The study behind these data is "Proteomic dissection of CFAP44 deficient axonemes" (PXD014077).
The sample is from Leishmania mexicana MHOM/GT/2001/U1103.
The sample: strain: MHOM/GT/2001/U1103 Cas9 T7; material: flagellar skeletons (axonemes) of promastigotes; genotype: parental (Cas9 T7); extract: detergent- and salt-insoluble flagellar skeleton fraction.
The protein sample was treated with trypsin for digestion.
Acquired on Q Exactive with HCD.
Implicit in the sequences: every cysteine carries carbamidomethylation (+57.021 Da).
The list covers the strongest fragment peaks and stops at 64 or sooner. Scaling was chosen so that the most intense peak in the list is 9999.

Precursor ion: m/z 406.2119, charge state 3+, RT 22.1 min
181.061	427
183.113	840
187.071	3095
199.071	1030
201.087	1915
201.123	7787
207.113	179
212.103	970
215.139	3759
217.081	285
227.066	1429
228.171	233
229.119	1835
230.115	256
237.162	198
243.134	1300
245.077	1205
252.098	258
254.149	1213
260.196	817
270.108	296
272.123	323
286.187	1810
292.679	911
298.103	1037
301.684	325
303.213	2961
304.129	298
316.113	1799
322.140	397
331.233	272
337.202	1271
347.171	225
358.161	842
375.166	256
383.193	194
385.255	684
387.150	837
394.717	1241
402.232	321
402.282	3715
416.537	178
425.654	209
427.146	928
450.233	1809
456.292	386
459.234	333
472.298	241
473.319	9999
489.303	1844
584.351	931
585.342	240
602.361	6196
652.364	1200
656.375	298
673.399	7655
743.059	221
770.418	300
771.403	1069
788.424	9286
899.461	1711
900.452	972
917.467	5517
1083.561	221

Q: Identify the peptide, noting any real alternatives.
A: ADLEDAEAVKR
Confidence: 0.99
Other possibilities: -

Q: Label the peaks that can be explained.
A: 473.319 y4+, 788.424 y7+, 201.123 int DL-CO, 673.399 y6+, 602.361 y5+, 917.467 y8+, 215.139 int LE-CO, 402.282 y3+, 187.071 b2+, 303.213 y2+, 201.087 int AE, 229.119 int DL, 286.187 y2-NH3+, 450.233 y8-H2O++, 316.113 int EDA, 899.461 y8-H2O+, 227.066 int ED-H2O, 243.134 int LE, 337.202 y6++, 394.717 y7++, 245.077 int ED, 771.403 y7-NH3+, 298.103 int EDA-H2O, 584.351 y5-H2O+, 292.679 y5-H2O++, 358.161 int DLE, 387.150 int DAEA, 385.255 y3-NH3+, 456.292 y4-NH3+, 459.234 y8++, 301.684 y5++, 272.123 int AEA, 770.418 y7-H2O+, 656.375 y6-NH3+, 217.081 int ED-CO, 228.171 int VK, 237.162 y4++